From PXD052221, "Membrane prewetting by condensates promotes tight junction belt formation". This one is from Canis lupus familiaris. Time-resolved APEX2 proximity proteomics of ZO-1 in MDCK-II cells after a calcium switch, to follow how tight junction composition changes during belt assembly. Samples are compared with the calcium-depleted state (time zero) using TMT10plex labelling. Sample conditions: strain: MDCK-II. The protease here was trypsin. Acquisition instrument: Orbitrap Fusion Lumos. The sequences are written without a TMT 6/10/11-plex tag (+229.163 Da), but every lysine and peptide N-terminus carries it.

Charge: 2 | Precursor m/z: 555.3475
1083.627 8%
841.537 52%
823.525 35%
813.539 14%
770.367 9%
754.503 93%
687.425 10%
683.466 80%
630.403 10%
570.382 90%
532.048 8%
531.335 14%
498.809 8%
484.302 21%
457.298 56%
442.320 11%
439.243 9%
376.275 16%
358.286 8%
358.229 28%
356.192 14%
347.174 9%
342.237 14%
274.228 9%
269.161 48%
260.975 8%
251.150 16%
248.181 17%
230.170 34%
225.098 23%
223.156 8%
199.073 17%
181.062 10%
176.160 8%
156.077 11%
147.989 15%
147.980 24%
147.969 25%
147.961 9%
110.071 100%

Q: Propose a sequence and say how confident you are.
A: QVLIASHL
Estimated probability: 0.99

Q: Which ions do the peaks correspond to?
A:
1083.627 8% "?"
841.537 52% "b6"
823.525 35% "b6-H2O"
813.539 14% "a6"
770.367 9% "?"
754.503 93% "b5"
687.425 10% "?"
683.466 80% "b4"
630.403 10% "?"
570.382 90% "b3"
532.048 8% "?"
531.335 14% "?"
498.809 8% "?"
484.302 21% "?"
457.298 56% "b2"
442.320 11% "?"
439.243 9% "?"
376.275 16% "?"
358.286 8% "?"
358.229 28% "b1"
356.192 14% "y3"
347.174 9% "?"
342.237 14% "?"
274.228 9% "?"
269.161 48% "y2"
260.975 8% "?"
251.150 16% "y2-H2O"
248.181 17% "?"
230.170 34% "intact tag"
225.098 23% "int SH"
223.156 8% "?"
199.073 17% "?"
181.062 10% "?"
176.160 8% "?"
156.077 11% "?"
147.989 15% "?"
147.980 24% "?"
147.969 25% "?"
147.961 9% "?"
110.071 100% "H immonium"

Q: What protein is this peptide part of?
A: Acetyl-CoA carboxylase 1 (ACACB, A0A8I3PS04), residues 1223 to 1230 (other genes whose proteins hold it: 6).

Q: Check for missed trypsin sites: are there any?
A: None.

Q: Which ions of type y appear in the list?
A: y2 and y3.

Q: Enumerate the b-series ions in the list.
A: b1, b2, b3, b4, b5 and b6.